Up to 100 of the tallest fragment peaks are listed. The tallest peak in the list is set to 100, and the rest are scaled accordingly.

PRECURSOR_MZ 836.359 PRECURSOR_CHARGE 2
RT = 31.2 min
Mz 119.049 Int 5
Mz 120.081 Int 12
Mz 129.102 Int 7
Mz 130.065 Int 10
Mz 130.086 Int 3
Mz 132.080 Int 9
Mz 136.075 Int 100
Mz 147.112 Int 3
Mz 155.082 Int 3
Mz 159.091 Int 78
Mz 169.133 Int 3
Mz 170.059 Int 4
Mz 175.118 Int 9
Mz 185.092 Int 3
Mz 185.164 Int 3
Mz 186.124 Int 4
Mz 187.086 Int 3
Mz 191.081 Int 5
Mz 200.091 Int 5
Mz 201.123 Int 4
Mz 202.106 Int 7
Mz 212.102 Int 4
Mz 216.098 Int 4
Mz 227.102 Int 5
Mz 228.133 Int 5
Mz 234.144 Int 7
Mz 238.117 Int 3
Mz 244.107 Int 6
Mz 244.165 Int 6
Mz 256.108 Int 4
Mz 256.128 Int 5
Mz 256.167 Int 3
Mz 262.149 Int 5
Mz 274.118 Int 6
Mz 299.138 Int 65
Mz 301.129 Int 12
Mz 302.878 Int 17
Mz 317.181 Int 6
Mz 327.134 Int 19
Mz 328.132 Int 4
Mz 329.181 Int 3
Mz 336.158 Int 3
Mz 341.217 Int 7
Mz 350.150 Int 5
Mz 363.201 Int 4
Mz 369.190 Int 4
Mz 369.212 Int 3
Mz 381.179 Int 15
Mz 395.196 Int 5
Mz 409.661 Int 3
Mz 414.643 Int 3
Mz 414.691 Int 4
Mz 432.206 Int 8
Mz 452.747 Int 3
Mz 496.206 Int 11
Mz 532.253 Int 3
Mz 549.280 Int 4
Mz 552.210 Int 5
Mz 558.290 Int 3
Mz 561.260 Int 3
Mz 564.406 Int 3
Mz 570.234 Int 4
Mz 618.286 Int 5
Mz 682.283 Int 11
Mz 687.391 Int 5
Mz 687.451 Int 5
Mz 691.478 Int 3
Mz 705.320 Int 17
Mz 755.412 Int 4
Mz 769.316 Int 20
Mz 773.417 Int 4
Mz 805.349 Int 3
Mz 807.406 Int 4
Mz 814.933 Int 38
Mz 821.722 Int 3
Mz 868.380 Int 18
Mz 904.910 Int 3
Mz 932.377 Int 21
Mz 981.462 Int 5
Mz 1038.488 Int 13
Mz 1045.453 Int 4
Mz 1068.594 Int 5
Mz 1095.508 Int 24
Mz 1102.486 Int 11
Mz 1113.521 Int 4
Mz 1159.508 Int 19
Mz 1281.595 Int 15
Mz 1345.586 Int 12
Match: YYWGGLYSWDM[Oxidation]SK 99%
Modified residues: oxidation on M11 | Elemental formula: C80H102N16O22S | Calculated mass: 1670.7075 Da | Bonds covered: 11 of 12 | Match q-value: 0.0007 | Protein match: Fibrinogen beta chain (Fgb, Q8K0E8) | Location: 436-448 | Organism: Mus musculus | Measured neutral mass: 1670.703 Da | Residues the ladder does not order: none
Explained peaks: {"147.112": "y1", "234.144": "y2", "381.179": "y3", "496.206": "y4", "682.283": "y5", "769.316": "y6", "932.377": "y7", "1045.453": "y8", "1102.486": "y9", "1159.508": "y10", "1345.586": "y11", "327.134": "b2", "570.234": "b4", "129.102": "y1-H2O", "130.086": "y1-NH3", "317.181": "y3-CH4SO", "432.206": "y4-CH4SO", "618.286": "y5-CH4SO", "705.320": "y6-CH4SO", "868.380": "y7-CH4SO", "981.462": "y8-CH4SO", "1038.488": "y9-CH4SO", "1095.508": "y10-CH4SO", "299.138": "a2", "228.133": "internal-GGL", "244.107": "internal-WG", "256.108": "internal-SW-H2O", "274.118": "internal-SW", "301.129": "internal-WGG", "350.150": "internal-YW", "552.210": "internal-YSWD", "136.075": "Imm-Y", "159.091": "Imm-W"}

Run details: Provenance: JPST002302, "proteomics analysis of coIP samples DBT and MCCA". This sample is of Mus musculus origin. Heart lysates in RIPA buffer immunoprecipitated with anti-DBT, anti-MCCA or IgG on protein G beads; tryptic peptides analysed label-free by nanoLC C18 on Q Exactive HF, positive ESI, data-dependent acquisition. The sample: treatment: anti-MCCA antibody pull-down. The protease here was trypsin. Precursor fragmentation: HCD.